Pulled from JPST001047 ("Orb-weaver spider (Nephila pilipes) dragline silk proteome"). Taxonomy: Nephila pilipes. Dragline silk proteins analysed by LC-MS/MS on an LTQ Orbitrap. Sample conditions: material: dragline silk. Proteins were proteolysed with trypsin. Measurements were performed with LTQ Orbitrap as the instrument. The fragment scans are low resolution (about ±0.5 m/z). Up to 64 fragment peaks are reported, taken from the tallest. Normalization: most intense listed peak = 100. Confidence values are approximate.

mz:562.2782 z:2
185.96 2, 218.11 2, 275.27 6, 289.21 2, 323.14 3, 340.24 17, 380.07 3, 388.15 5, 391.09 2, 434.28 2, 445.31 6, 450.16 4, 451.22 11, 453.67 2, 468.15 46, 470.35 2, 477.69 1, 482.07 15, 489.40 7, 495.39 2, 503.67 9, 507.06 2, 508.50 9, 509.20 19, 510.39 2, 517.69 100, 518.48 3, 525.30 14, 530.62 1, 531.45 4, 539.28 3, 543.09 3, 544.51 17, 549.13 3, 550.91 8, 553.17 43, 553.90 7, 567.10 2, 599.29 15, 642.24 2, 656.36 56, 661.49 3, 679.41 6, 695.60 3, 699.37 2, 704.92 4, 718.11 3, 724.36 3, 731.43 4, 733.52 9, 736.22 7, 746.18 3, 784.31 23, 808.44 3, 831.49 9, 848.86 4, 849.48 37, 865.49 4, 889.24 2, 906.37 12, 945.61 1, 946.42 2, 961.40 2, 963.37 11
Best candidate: GPGQQGPGGLGGAA - 0.99
PTMs: none | Molecular formula: C46H74N16O17 | Calculated mass: 1122.5418 Da | Mass error: +0.1 ppm | Share of listed intensity explained: 54% | Bonds covered: 8 of 13 | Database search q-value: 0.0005 | Neutral mass: 1122.542 Da
Explained peaks:
- y3+, 218.11
- y4+, 275.27
- y5+, 388.15
- y6+, 445.31
- y8+, 599.29
- y9+, 656.36
- y10+, 784.31
- b4+, 340.24
- b5+, 468.15
- b6+, 525.30
- b8+, 679.41
- b9+, 736.22
- b10+, 849.48
- b11+, 906.37
- b12+, 963.37
- b4-NH3+, 323.14
- b5-H2O+, 450.16
- b5-NH3+, 451.22
- b10-H2O+, 831.49
- p-H2O++, 553.17